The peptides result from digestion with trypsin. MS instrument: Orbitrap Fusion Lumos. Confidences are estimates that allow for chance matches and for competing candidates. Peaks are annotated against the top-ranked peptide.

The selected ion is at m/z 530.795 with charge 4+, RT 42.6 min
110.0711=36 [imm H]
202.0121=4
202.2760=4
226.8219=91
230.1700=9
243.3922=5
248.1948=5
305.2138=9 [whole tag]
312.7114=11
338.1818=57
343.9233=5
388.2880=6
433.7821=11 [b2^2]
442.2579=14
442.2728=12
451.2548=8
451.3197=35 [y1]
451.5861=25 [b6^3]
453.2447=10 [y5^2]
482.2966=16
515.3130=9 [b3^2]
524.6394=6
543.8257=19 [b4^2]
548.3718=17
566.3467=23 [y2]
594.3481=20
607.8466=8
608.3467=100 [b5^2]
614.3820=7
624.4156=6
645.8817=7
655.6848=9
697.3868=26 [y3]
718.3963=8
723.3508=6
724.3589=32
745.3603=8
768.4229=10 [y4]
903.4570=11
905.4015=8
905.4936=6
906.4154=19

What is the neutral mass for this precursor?
2119.151 Da, calculated as (m/z − 1.00728) × 4.

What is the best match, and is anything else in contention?
(+304.21)-EK(+304.21)YGEHAMDK(+304.21) 0.99

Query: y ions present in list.
y1, y2, y3, y4 and y5.

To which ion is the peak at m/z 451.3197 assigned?
The peak at m/z 451.3197 is the ion y1, which here means the last residue (K), charge 1+.

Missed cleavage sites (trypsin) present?
Missed cleavages: 1; C-terminal to K2.